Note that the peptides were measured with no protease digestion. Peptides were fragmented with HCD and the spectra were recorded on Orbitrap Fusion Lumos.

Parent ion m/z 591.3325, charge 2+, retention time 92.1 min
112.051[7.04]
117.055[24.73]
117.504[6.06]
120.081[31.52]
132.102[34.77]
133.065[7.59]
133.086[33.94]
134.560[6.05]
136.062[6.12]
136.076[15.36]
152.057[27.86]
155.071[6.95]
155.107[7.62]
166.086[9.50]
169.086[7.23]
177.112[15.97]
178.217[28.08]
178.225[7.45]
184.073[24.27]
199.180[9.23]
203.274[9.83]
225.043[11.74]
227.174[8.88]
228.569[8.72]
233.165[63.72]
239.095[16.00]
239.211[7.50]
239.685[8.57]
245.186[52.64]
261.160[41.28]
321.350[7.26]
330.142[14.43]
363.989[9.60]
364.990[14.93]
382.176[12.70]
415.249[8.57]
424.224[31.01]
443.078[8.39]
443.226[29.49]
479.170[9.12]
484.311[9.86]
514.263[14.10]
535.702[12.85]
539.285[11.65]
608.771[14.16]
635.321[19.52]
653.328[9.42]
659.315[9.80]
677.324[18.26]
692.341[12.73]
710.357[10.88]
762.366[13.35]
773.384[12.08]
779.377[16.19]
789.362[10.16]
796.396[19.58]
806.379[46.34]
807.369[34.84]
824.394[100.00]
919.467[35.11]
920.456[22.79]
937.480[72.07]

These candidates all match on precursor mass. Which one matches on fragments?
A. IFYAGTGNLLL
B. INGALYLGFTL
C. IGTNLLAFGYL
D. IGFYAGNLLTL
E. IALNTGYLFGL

IFYAGTGNLLL, choice A. How many b and y ions does each candidate match? 8 for A, 1 for B, 1 for C, 1 for D and 1 for E.

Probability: 99%
What each peak is: 824.394 b8; 937.480 b9; 233.165 a2; 245.186 y2; 806.379 b8-H2O; 261.160 b2; 919.467 b9-H2O; 807.369 b8-NH3; 132.102 y1; 120.081 imm. F; 424.224 b3; 920.456 b9-NH3; 796.396 a8; 635.321 b6-H2O; 136.076 imm. Y; 330.142 internal GTGN; 692.341 b7-H2O; 382.176 internal FYA; 710.357 b7; 653.328 b6; 227.174 y2-H2O